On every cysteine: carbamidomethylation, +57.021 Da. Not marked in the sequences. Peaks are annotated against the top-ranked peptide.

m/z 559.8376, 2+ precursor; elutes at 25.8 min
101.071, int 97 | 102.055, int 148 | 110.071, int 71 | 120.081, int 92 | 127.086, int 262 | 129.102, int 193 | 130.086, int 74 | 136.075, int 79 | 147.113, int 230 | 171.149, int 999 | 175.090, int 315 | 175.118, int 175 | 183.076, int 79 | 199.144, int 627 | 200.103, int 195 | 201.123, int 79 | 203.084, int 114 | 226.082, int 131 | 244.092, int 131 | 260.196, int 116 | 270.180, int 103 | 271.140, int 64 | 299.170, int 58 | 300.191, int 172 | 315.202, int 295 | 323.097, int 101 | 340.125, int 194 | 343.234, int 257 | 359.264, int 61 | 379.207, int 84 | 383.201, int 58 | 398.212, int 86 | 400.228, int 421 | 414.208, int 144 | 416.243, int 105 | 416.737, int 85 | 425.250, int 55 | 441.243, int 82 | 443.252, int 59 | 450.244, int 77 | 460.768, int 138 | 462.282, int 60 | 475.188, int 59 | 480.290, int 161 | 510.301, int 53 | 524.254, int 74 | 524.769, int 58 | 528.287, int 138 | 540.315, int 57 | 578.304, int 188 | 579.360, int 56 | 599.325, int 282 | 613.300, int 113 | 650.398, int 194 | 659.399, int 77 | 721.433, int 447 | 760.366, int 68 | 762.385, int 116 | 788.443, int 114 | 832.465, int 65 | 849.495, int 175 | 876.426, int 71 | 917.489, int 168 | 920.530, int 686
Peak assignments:
147.113  y1 +K
343.234  y3 +PV
480.290  y4 +H
579.360  y5 +V
650.398  y6 +A
721.433  y7 +A
849.495  y8 +Q
425.250  y8²⁺
920.530  y9 +A
460.768  y9²⁺
510.301  y10²⁺ +V
199.144  b2 +VV
270.180  b3 +A
540.315  b6 +QAA
129.102  y1-H2O
130.086  y1-NH3
462.282  y4-H2O
832.465  y8-NH3
416.737  y8-NH3²⁺
171.149  a2
200.103  int AQ
271.140  int AQA
299.170  int VAQ
379.207  int AAVH
101.071  imm(Q)
110.071  imm(H)
Candidates, best first:
  VVAQAAVHPVK 0.99
Calculated monoisotopic mass: 1117.6608 Da
Precursor error: -0.1 ppm
Explained intensity: 51%
Bonds covered: 9 of 10
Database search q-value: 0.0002
Observed mass: 1117.661 Da

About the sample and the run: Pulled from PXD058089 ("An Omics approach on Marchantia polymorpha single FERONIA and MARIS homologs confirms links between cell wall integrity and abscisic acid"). Organism of origin: Marchantia polymorpha. Sample details: run type: fraction series; material: thallus with rhizoids; pooled conditions: Tak-1, Tak-2, Mpfer-1, Mpmri-1; extract: strong cation exchange fractionation; fraction: SCX fraction 6. Peptides were produced with trypsin as the protease. Fragment spectra were generated by HCD and measured on Q Exactive Plus.